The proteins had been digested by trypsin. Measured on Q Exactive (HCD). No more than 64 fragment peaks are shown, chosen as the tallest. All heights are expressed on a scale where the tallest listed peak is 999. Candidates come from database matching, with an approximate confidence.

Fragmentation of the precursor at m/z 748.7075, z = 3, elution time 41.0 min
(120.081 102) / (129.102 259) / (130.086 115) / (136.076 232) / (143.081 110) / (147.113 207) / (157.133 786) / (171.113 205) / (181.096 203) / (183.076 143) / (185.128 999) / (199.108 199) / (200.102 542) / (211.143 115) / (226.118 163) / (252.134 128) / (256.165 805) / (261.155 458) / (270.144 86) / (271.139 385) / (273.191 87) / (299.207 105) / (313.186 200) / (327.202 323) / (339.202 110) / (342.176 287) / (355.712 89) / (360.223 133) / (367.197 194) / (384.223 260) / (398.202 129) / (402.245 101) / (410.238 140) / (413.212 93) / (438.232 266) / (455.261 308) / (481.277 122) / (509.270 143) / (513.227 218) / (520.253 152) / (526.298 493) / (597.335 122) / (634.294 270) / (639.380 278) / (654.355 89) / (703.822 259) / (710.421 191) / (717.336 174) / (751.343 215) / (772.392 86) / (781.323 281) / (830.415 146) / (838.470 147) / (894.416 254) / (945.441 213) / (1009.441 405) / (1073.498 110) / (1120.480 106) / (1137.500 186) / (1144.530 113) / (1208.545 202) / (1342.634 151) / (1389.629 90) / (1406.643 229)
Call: ALAAQALAQPTAQDLM(+15.99)NC(+57.02)VNK
Confidence: 0.99
Modified residues: oxidation on M16 and carbamidomethylation on C18; Backbone bonds with an ion: 18 of 20; Observed mass: 2243.101 Da; Order not fixed by the main ion series: A1-L2, P10-T11
Marked peaks:
mz,ion
129.102,y1-H2O
130.086,y1-NH3
143.081,AA internal
147.113,y1
157.133,a2
171.113,PT-CO internal
181.096,PT-H2O internal
185.128,b2
199.108,PT internal
200.102,AQ internal
226.118,QP internal
252.134,PTA-H2O internal
256.165,b3
261.155,y2
270.144,PTA internal
271.139,AAQ internal
299.207,a4
313.186,QAL internal
327.202,b4
342.176,AAQA internal
360.223,y3
384.223,LAAQ internal
398.202,AQPT internal
410.238,LAQP internal
438.232,b5-NH3
455.261,b5
509.270,b6-NH3
513.227,PTAQD internal
520.253,y4
526.298,b6
634.294,y5
639.380,b7
703.822,y12 2+
710.421,b8
717.336,y6-CH4SO
781.323,y6
830.415,y7-CH4SO
838.470,b9
894.416,y7
945.441,y8-CH4SO
1009.441,y8
1073.498,y9-CH4SO
1120.480,y9-NH3
1137.500,y9
1208.545,y10
1342.634,y12-CH4SO
1406.643,y12